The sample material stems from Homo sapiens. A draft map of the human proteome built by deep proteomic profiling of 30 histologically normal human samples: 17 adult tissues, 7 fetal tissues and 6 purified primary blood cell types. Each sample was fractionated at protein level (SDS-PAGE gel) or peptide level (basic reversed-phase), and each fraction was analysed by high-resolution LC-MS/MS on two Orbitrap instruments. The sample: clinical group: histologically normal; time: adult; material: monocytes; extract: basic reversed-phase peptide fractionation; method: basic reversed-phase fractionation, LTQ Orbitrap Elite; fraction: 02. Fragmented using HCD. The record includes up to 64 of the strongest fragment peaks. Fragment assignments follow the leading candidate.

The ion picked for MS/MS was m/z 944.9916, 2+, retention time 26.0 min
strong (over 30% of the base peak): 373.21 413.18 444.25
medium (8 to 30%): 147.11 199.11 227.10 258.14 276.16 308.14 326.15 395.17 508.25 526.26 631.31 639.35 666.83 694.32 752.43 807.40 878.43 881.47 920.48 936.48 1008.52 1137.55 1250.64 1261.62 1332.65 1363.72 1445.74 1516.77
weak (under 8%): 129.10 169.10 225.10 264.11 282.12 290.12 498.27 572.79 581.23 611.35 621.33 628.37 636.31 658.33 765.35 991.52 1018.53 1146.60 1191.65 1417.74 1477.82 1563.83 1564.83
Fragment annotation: y1 +K (147.11), y2 +E (276.16), y3 +P (373.21), y4 +A (444.25), y6 +AI (628.37), y9 +HQD (1008.52), y10 +E (1137.55), y11 +L (1250.64), y12 +L (1363.72), y14 +SL (1563.83), b3 +STH (326.15), b4 +S (413.18), b5 +L (526.26), b6 +L (639.35), b7 +L (752.43), b8 +E (881.47), b9 +H (1018.53), b10 +Q (1146.60), b11 +D (1261.62), b11^2+ (631.31), b12 +A (1332.65), b12^2+ (666.83), b13 +I (1445.74), b14 +A (1516.77), y1-H2O (129.10), y2-H2O (258.14), b3-H2O (308.14), b4-H2O (395.17), b5-H2O (508.25), b6-H2O (621.33), a5 (498.27), a6 (611.35), a13 (1417.74), parent-NH3^2+ (936.48), int(AP) (169.10), int(PE-CO) (199.11), int(HS) (225.10), int(PE) (227.10), y14 iso1 (1564.83)
Possible peptides:
1. STHSLLLEHQDAIAPEK, 0.99
PTMs: none
Mass error: -0.2 ppm
Measured neutral mass: 1887.969 Da